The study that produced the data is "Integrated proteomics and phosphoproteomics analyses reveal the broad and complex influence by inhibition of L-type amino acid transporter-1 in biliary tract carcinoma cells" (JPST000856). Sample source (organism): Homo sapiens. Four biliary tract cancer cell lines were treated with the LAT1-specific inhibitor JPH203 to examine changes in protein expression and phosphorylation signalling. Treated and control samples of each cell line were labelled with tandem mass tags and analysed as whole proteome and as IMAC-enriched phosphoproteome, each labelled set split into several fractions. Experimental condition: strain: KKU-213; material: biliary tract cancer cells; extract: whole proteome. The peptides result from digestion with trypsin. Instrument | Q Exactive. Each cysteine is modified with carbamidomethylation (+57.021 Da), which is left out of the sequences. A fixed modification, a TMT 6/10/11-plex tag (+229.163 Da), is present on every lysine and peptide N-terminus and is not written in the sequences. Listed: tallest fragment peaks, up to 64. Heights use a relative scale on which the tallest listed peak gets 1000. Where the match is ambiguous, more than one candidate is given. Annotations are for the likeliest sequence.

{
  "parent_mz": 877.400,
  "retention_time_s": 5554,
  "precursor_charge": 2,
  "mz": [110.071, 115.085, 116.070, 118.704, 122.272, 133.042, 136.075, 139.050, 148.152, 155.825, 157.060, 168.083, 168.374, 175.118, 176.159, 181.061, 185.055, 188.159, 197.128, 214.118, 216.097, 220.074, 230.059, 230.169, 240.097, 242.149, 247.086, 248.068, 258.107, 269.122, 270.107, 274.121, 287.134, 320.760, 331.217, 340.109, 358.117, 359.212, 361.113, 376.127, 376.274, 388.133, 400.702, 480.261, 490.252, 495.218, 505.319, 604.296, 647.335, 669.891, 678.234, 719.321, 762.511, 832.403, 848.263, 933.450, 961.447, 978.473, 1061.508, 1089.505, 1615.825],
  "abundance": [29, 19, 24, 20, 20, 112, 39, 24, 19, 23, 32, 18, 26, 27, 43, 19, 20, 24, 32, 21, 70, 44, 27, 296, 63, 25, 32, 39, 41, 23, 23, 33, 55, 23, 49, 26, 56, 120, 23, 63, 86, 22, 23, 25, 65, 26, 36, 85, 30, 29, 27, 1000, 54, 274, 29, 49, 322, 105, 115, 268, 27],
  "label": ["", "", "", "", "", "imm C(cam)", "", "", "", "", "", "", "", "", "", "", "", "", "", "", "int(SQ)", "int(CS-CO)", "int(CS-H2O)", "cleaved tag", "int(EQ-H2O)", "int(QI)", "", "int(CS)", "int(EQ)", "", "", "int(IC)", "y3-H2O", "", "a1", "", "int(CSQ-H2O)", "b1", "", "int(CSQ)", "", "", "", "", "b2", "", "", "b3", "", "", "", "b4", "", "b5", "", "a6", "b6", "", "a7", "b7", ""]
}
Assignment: EMNDIEQICSQAS
Match probability: 0.99
PTMs: only the fixed ones; Molecular formula: C67[13C]4H117N18[15N]O28S2; Intensity explained: 74%; Cleavages seen: 7 of 12; From protein: Xaa-Pro aminopeptidase 3 (XPNPEP3, Q9NQH7); Location: 495-507; Measured neutral mass: 1752.785 Da; Order not fixed by the main ion series: I8-S13